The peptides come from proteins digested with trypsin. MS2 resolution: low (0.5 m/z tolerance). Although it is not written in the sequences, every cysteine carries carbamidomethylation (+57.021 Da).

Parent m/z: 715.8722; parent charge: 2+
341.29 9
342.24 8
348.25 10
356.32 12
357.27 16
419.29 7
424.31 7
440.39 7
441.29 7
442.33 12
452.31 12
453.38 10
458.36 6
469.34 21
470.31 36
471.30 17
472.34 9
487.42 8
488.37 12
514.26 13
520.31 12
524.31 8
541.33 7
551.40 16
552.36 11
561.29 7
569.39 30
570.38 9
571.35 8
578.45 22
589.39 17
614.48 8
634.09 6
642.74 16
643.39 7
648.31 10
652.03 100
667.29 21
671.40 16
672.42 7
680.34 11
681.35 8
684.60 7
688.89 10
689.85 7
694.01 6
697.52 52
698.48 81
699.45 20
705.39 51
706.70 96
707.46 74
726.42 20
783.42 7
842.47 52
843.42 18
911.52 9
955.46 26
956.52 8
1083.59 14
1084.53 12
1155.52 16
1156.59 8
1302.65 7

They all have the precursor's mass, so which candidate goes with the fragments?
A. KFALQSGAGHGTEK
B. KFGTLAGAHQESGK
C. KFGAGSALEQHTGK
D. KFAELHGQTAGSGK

(D)
Matched b and y ions per candidate: 9 for A, 8 for B, 10 for C and 19 for D.

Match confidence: 99%
Fragment annotation:
ion	m/z
y4	348.25
y5	419.29
b4-H2O	458.36
y6	520.31
a5	561.29
y12²⁺	578.45
b5	589.39
b12²⁺	614.48
y7	648.31
y13²⁺	652.03
a6	698.48
y8	705.39
prec-H2O²⁺	706.70
b6	726.42
b7	783.42
y9	842.47
y9 M+1	843.42
b8	911.52
y10	955.46
y10 M+1	956.52
b10	1083.59
y11	1084.53
y12	1155.52
y12 M+1	1156.59
y13	1302.65